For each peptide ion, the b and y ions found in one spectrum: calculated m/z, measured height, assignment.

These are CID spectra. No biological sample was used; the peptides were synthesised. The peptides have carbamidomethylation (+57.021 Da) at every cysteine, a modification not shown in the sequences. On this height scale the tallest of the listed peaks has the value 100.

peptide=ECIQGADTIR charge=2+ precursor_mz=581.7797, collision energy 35
1033.510	1 y9
988.440	2 b9
875.356	1 b8
873.479	14 y8
774.309	1 b7
760.395	43 y7
659.282	3 b6
632.336	100 y6
588.245	1 b5
575.315	9 y5
531.223	5 b4
517.258	4 y9²⁺
504.278	41 y4
437.243	10 y8²⁺
403.165	6 b3
389.251	13 y3
380.701	4 y7²⁺
290.081	6 b2
288.203	5 y2
288.161	5 y5²⁺
175.119	4 y1

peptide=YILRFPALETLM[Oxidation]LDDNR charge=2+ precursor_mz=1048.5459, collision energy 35
1933.021	1 y16
1921.973	8 b16
1819.937	1 y15
1807.930	100 b15
1706.853	1 y14
1692.903	64 b14
1577.876	5 b13
1550.752	16 y13
1464.792	9 b12
1403.683	31 y12
1317.757	17 b11
1306.631	4 y11
1235.594	8 y10
1204.672	8 b10
1122.510	8 y9
1103.625	46 b9
993.467	40 y8
974.582	14 b8
967.014	11 y16²⁺
961.490	7 b16²⁺
910.472	11 y15²⁺
904.469	6 b15²⁺
892.419	11 y7
861.498	10 b7
853.930	5 y14²⁺
790.461	6 b6
789.442	5 b13²⁺
779.335	6 y6
775.880	3 y13²⁺
702.345	4 y12²⁺
693.408	15 b5
659.382	3 b11²⁺
632.300	8 y5
618.300	3 y10²⁺
552.316	1 b9²⁺
546.340	24 b4
519.216	6 y4
497.237	1 y8²⁺
487.795	2 b8²⁺
404.189	41 y3
390.239	2 b3

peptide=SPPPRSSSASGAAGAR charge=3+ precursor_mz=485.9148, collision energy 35
1082.522	1 b12
1011.485	1 b11
954.464	1 b10
921.438	1 y11
867.432	1 b9
834.406	1 y10
796.395	1 b8
747.374	1 y9
709.363	1 b7
684.853	1 y15²⁺
660.342	1 y8
641.313	1 b15²⁺
636.326	100 y14²⁺
622.331	1 b6
605.794	1 b14²⁺
589.305	3 y7
587.800	10 y13²⁺
577.283	2 b13²⁺
541.765	2 b12²⁺
539.273	1 y12²⁺
535.299	1 b5
506.246	1 b11²⁺
502.273	4 y6
477.736	4 b10²⁺
461.223	1 y11²⁺
445.252	1 y5
434.220	3 b9²⁺
417.707	1 y10²⁺
398.701	1 b8²⁺
379.198	1 b4
374.215	3 y4
374.191	3 y9²⁺
355.185	1 b7²⁺
330.675	1 y8²⁺
311.669	1 b6²⁺
303.178	2 y3
295.156	1 y7²⁺
282.145	1 b3
268.153	1 b5²⁺
251.640	1 y6²⁺
246.156	1 y2
223.130	1 y5²⁺
185.092	5 b2
175.119	1 y1

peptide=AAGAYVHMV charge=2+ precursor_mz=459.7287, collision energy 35
847.413	3 y8
801.371	10 b8
776.376	100 y7
719.354	10 y6
670.331	7 b7
648.317	84 y5
533.272	13 b6
485.254	49 y4
434.203	30 b5
424.210	23 y8²⁺
401.189	24 b8²⁺
388.692	22 y7²⁺
386.186	22 y3
360.181	22 y6²⁺
335.669	3 b7²⁺
324.662	4 y5²⁺
271.140	29 b4
249.127	4 y2
243.131	30 y4²⁺
200.103	14 b3
143.081	14 b2
136.074	2 immonium Y

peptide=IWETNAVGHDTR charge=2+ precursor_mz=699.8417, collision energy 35
1285.592	1 y11
1224.564	3 b11
1123.517	100 b10
1099.513	49 y10
1008.490	8 b9
970.470	47 y9
871.431	3 b8
869.422	20 y8
814.409	11 b7
755.379	21 y7
715.341	5 b6
684.342	43 y6
644.304	12 b5
643.300	29 y11²⁺
612.786	2 b11²⁺
585.274	77 y5
562.262	1 b10²⁺
550.260	21 y10²⁺
530.261	3 b4
528.253	15 y4
485.739	5 y9²⁺
435.215	1 y8²⁺
429.213	7 b3
391.194	9 y3
378.193	1 y7²⁺
300.171	20 b2
276.167	69 y2

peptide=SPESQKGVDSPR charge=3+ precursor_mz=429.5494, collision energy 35
1102.549	1 y10
928.437	1 b9
813.410	1 b8
758.416	1 y7
714.342	3 b7
657.320	5 b6
630.321	8 y6
600.304	12 y11²⁺
573.299	3 y5
556.765	2 b11²⁺
551.778	100 y10²⁺
529.225	4 b5
508.238	2 b10²⁺
487.257	66 y9²⁺
474.231	37 y4
464.722	6 b9²⁺
443.741	3 y8²⁺
407.209	11 b8²⁺
379.711	6 y7²⁺
359.204	18 y3
357.674	3 b7²⁺
329.164	1 b6²⁺
315.664	1 y6²⁺
314.135	8 b3
287.153	1 y5²⁺
272.172	5 y2
237.619	1 y4²⁺
185.092	15 b2
180.106	1 y3²⁺
175.119	2 y1
136.589	1 y2²⁺

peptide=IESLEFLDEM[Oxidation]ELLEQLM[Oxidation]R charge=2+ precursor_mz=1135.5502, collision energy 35
1948.946	8 b16
1940.934	1 y15
1835.862	12 b15
1827.850	8 y14
1707.803	21 b14
1698.808	33 y13
1578.761	34 b13
1551.739	41 y12
1465.677	35 b12
1438.655	100 y11
1352.593	20 b11
1323.628	34 y10
1223.550	16 b10
1194.586	36 y9
1076.515	12 b9
1047.550	37 y8
1014.487	9 y16²⁺
970.971	4 y15²⁺
947.472	15 b8
918.508	38 y7
914.429	5 y14²⁺
849.907	2 y13²⁺
832.445	16 b7
805.424	87 y6
776.373	1 y12²⁺
719.361	13 b6
692.340	94 y5
662.318	1 y10²⁺
572.293	17 b5
563.297	51 y4
443.250	2 b4
435.238	22 y3
330.166	2 b3
322.154	3 y2

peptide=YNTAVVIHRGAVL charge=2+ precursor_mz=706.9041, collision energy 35
1281.706	1 b12
1249.738	1 y12
1182.638	3 b11
1135.695	8 y11
1111.601	1 b10
1054.579	7 b9
1034.647	13 y10
963.610	35 y9
898.478	12 b8
864.541	82 y8
765.473	57 y7
761.419	3 b7
652.389	50 y6
648.335	6 b6
641.357	100 b12²⁺
625.372	5 y12²⁺
591.823	70 b11²⁺
568.351	21 y11²⁺
556.304	6 b10²⁺
549.267	9 b5
527.793	5 b9²⁺
517.827	5 y10²⁺
515.330	24 y5
482.309	3 y9²⁺
450.198	15 b4
449.743	1 b8²⁺
383.240	1 y7²⁺
379.161	8 b3
359.229	1 y4
302.207	1 y3
278.114	8 b2
231.170	1 y2